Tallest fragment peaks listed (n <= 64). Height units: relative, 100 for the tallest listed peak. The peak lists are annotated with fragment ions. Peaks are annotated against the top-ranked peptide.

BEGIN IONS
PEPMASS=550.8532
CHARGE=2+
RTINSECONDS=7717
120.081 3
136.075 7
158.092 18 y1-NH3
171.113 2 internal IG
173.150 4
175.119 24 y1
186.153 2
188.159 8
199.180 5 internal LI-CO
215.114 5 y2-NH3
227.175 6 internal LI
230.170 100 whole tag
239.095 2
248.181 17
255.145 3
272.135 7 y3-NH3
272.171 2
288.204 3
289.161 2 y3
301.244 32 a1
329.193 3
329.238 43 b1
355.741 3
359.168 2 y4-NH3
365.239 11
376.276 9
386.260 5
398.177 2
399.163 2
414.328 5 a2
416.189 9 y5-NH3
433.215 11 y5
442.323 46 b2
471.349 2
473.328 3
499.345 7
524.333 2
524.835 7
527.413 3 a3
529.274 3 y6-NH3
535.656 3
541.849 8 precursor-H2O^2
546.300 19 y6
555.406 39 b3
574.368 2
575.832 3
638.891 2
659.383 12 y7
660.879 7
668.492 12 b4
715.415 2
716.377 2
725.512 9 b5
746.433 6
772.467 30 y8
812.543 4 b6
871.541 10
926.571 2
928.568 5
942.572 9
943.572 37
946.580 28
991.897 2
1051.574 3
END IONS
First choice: (tmt)-VLIIGSGGR
How sure: 99%
Modifications: a TMT 6/10/11-plex tag on the N-terminus
Mass error: +0.2 ppm
Backbone bonds with an ion: 7 of 8
From protein: Trifunctional purine biosynthetic protein adenosine-3 (GART, P22102)
Observed mass: 1099.692 Da
Order not fixed by the main ion series: none

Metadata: The biological source of the sample is Homo sapiens. Recorded for this sample: material: lung tissue; clinical group: never-smoker lung adenocarcinoma without EGFR or ALK alteration; extract: tryptic peptides, high-pH reversed-phase fraction, global proteome; fraction: 3. The digest was prepared with trypsin. The peptide ions were fragmented by HCD; the mass spectrometer was Q Exactive.